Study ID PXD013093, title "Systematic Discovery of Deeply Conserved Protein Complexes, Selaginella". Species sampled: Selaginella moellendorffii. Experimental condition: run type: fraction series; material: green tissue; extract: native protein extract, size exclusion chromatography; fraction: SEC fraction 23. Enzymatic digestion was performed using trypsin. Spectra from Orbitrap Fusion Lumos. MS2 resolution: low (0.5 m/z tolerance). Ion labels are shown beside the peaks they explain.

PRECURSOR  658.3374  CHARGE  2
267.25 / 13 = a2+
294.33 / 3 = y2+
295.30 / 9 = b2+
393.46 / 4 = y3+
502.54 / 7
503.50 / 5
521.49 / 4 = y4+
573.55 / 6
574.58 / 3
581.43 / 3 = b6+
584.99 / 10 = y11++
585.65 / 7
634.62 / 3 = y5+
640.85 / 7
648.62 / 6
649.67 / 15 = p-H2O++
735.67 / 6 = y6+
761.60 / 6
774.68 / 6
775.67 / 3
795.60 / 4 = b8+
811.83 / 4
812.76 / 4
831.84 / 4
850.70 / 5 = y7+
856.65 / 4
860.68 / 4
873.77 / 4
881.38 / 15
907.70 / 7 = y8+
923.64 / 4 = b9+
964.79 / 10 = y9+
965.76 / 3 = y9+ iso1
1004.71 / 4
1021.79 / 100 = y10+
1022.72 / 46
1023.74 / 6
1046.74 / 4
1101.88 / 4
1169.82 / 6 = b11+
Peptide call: FFGGGDTLQVFK
Est. probability: 99%
Monoisotopic mass: 1314.6608 Da
Precursor error: -0.4 ppm
Matched intensity: 57%
Cleavages seen: 11 of 11
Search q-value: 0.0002
Protein match: Phosphoglycerate kinase (SELMODRAFT_442818, D8RWD7)
Organism: Selaginella moellendorffii
Neutral mass: 1314.660 Da